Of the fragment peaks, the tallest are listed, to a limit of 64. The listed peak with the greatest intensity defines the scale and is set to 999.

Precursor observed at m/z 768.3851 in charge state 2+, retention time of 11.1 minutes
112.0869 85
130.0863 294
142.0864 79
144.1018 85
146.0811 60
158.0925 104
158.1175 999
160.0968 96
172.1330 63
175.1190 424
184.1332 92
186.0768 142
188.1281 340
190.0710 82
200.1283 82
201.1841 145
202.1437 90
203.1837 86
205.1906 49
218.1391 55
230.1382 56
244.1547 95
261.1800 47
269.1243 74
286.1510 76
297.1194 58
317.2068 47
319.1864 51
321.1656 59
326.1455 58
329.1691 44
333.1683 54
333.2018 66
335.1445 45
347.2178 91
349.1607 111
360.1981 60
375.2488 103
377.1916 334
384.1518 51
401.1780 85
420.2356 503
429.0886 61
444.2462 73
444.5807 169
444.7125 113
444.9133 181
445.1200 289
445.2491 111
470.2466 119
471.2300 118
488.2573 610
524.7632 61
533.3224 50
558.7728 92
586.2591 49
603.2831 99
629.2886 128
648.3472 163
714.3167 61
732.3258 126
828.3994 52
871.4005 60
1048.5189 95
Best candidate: [iTRAQ8plex]-DLDREDQGQR, 0.99
Modified residues: an iTRAQ 8-plex tag on the N-terminus
Elemental formula: C54[13C]7H102N21[15N]O24
Calculated monoisotopic mass: 1534.7643 Da
Share of listed intensity explained: 37%
Bonds covered: 8 of 9
Measured neutral mass: 1534.756 Da
Assigned peaks: 112.09 immonium R-NH3 | 158.09 y1-NH3 | 175.12 y1 | 286.15 y2-NH3 | 360.20 y3 | 401.18 int DRE | 420.24 b1 | 444.71 y7²⁺ | 470.25 y4-H2O | 471.23 y4-NH3 | 488.26 y4 | 524.76 b6²⁺ | 533.32 b2 | 558.77 y9²⁺ | 586.26 y5-NH3 | 603.28 y5 | 648.35 b3 | 714.32 y6-H2O | 732.33 y6 | 871.40 y7-NH3 | 1048.52 b6

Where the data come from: Source organism: Rattus rattus. Conditions of this sample: material: INS-1E insulinoma cells; strain: INS-1E. The proteins had been digested by trypsin. The instrument in this experiment was LTQ Orbitrap Velos; ions were fragmented by HCD.